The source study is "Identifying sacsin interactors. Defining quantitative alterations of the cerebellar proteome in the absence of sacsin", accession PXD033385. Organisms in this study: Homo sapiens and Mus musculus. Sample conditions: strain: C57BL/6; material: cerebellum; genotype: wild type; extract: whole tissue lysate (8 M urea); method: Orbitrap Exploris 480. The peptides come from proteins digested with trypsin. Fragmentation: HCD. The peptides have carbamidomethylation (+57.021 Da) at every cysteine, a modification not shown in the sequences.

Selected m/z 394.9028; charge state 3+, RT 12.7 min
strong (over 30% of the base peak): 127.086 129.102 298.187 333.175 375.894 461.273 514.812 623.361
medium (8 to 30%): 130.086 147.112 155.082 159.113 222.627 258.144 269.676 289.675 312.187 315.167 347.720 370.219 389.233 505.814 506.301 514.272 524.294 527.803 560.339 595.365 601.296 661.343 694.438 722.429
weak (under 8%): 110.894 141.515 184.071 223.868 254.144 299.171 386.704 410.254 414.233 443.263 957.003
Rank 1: GPVRNVVKGEK
Probability: 99%
Modified residues: none
Molecular formula: C51H91N17O15
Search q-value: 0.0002
Observed mass: 1181.687 Da
Identified fragments: a_2 = 127.09, y_1-H2O = 129.10, y_1-NH3 = 130.09, y_1 = 147.11, b_2 = 155.08, y_4-NH3²⁺ = 222.63, y_2-H2O = 258.14, b_6²⁺ = 312.19, y_3-H2O = 315.17, y_3 = 333.18, internal VRN = 370.22, y_10³⁺ = 375.89, precursor-NH3³⁺ = 389.23, b_4 = 410.25, internal VKGE = 414.23, y_4-H2O = 443.26, y_4 = 461.27, y_9-H2O²⁺ = 505.81, y_9-NH3²⁺ = 506.30, y_9²⁺ = 514.81, b_5 = 524.29, y_5 = 560.34, a_6 = 595.37, b_6 = 623.36, a_7 = 694.44, b_7 = 722.43